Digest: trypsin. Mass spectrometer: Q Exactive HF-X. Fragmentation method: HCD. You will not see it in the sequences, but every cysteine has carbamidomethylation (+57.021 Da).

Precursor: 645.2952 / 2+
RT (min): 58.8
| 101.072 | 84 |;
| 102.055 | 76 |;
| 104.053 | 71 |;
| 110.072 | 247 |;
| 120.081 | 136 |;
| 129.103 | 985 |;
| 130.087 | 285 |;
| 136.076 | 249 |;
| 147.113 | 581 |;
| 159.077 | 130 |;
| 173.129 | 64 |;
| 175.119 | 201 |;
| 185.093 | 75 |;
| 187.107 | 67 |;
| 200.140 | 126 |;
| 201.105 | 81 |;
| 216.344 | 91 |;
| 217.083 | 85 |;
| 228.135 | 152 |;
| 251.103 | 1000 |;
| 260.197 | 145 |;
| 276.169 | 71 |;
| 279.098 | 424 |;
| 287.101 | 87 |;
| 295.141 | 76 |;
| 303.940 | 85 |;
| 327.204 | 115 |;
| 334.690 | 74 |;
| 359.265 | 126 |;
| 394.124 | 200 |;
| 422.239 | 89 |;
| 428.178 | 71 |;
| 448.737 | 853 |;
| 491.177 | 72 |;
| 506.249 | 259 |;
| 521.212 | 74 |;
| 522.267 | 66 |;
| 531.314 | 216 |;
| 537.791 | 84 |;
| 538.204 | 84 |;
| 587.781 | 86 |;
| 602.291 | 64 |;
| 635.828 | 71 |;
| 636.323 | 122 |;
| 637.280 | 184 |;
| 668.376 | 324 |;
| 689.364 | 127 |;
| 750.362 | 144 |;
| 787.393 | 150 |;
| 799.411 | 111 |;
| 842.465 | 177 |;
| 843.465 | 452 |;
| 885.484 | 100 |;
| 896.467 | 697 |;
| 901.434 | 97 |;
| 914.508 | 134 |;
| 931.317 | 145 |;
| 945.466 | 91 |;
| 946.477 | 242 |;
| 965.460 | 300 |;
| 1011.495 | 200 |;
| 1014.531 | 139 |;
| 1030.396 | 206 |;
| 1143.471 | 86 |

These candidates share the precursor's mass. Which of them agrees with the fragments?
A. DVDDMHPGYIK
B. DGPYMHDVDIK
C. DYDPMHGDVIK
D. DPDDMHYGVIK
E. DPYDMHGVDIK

Choice C (DYDPMHGDVIK).

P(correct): 0.99
Ion assignments: M immonium at 104.053; H immonium at 110.072; y1-H2O at 129.103; y1-NH3 at 130.087; Y immonium at 136.076; y1 at 147.113; a2 at 251.103; y2 at 260.197; b2 at 279.098; y6++ at 334.690; y3 at 359.265; b3 at 394.124; y8++ at 448.737; b4 at 491.177; y9++ at 506.249; y5 at 531.314; y10++ at 587.781; int(PMHGDV) at 637.280; y6 at 668.376; y7 at 799.411; y8 at 896.467; b8 at 931.317; y9 at 1011.495; b9 at 1030.396; b10 at 1143.471